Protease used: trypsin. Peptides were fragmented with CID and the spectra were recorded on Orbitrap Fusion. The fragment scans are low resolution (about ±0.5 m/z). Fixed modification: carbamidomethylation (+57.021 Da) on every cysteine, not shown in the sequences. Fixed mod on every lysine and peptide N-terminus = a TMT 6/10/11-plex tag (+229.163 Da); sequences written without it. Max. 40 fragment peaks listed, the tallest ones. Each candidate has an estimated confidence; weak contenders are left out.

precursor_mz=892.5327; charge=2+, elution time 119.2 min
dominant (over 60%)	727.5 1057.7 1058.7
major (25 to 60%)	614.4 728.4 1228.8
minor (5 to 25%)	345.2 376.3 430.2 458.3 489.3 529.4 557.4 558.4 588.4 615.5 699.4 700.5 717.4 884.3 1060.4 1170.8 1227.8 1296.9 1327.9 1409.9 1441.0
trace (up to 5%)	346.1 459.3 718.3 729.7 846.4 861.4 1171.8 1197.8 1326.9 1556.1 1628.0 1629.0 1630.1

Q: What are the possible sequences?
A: DLVGIPNEEVLK (prob. 0.99)

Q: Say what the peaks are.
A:
345.2,b_1
376.3,y_1
430.2,a_2
458.3,b_2
459.3,b_2 iso1
489.3,y_2
529.4,a_3
557.4,b_3
558.4,b_3 iso1
588.4,y_3
614.4,b_4
615.5,b_4 iso1
699.4,a_5 or y_4-H2O
717.4,y_4
727.5,b_5
728.4,b_5 iso1
846.4,y_5
884.3,p-NH3++
1057.7,y_7
1170.8,y_8
1171.8,y_8 iso1
1227.8,y_9
1326.9,y_10

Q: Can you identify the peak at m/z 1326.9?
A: The peak at m/z 1326.9 is y_10: the last 10 residues (VGIPNEEVLK), charge 1+.

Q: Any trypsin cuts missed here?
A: Count: 0.

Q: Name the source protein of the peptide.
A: Parp8 protein (PAPYR_2539, A0ABQ8UPK0), residues 565 to 576.